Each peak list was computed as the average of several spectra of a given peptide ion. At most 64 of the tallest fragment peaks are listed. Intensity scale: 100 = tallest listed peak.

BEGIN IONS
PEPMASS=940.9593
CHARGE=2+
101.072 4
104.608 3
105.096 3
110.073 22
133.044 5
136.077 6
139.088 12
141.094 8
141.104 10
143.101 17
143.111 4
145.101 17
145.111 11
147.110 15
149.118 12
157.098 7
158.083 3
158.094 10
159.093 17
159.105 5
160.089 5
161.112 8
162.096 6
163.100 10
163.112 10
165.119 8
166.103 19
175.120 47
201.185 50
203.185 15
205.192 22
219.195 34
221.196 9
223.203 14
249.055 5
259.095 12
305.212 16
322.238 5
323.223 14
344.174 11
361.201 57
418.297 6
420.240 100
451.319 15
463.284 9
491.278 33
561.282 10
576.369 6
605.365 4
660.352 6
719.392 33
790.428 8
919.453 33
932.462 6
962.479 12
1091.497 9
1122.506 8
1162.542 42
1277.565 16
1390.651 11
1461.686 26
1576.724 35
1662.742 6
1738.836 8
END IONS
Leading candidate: [+304.2054]-DALDAGDC[+57.0215]VVAEWR, very strong, 99%
Modifications: an iTRAQ 8-plex tag on the N-terminus and carbamidomethylation on C8
Chemical formula: C73[13C]7H125N22[15N]O27S
Monoisotopic mass: 1879.9041 Da
Cleavages seen: 11 of 13
From protein: 2-oxoglutarate dehydrogenase E1 component (sucA, P0AFG3)
Residues: 511-524
Order not shown by the fragments: G6-D7, A11-E12
Annotated peaks:
  133.044 imm C(cam)
  158.094 y1-NH3
  159.093 imm W
  175.120 y1
  305.212 whole tag
  344.174 y2-NH3
  361.201 y2
  420.240 b1
  463.284 a2
  491.278 b2
  561.282 y4
  576.369 a3
  660.352 y5
  719.392 b4
  790.428 b5
  919.453 y7
  932.462 parent-NH3²⁺
  962.479 b7
  1091.497 y9
  1122.506 b8
  1162.542 y10
  1277.565 y11
  1390.651 y12
  1461.686 y13

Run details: This sample is of Escherichia coli origin. Peptide fragmentation: HCD.